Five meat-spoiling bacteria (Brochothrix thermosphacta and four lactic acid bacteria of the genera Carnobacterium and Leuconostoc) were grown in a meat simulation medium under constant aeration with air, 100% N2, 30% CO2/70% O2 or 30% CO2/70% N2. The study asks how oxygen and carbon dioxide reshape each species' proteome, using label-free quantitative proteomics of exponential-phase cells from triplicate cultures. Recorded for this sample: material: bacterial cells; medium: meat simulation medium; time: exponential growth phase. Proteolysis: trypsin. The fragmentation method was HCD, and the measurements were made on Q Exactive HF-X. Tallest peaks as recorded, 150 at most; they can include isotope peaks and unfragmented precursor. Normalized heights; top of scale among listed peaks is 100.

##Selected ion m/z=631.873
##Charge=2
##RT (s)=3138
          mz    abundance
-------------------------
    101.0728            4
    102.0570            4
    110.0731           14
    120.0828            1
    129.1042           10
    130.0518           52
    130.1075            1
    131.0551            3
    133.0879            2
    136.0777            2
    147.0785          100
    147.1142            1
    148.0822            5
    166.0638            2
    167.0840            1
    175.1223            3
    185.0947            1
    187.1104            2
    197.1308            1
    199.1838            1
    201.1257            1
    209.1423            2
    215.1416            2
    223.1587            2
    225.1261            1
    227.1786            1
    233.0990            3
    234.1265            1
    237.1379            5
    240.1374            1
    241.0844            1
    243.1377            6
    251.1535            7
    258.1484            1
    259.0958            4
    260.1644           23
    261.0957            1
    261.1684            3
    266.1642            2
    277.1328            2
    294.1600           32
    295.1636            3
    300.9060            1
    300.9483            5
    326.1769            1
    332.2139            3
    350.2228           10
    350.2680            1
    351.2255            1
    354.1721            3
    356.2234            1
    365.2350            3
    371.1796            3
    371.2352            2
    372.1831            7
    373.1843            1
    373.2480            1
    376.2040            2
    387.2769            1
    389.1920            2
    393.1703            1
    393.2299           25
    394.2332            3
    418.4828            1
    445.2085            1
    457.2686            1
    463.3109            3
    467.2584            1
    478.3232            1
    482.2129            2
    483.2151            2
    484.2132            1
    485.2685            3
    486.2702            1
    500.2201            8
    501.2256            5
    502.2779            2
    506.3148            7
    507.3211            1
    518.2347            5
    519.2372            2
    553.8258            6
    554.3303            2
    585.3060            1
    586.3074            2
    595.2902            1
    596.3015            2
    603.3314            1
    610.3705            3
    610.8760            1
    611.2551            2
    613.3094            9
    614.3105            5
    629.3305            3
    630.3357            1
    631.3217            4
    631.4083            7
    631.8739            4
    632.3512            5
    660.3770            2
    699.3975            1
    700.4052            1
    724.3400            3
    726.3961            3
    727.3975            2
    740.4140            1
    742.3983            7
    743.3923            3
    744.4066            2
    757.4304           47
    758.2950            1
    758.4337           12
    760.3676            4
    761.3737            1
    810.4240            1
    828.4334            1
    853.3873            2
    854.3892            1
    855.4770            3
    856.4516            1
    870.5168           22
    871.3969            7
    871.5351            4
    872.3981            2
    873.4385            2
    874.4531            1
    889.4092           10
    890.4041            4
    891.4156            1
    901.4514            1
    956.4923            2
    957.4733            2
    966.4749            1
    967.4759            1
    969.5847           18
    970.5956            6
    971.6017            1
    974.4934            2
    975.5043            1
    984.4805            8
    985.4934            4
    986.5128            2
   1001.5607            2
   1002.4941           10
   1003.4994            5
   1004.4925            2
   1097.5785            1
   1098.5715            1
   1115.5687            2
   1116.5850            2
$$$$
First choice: (+43.01)-LHVIPGSELVR
Match confidence: 85%
Modifications: carbamylation on the N-terminus | Molecular formula: C56H95N17O16 | Matched intensity: 34% | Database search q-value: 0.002 | Taxon: Carnobacterium divergens | Measured neutral mass: 1261.731 Da | Order not fixed by the main ion series: G6-E8, L9-V10
Marked peaks: y7 757.4304, b2 294.1600, b3 393.2299, y8 870.5168, y9 969.5847, Imm-H 110.0731, y7+i 758.4337, internal HVI 350.2228, a1 129.1042, b4 506.3148, y9+i 970.5956, y10^2 553.8258, precursor^2 631.8739, Imm-E 102.0570, y1 175.1223, b3+i 394.2332, b2+i 295.1636, a3 365.2350, y10^2+i 554.3303, a2 266.1642, y6 660.3770, internal HVI+i 351.2255, y3 387.2769, a1+i 130.1075, b4+i 507.3211, a4 478.3232, y9+2i 971.6017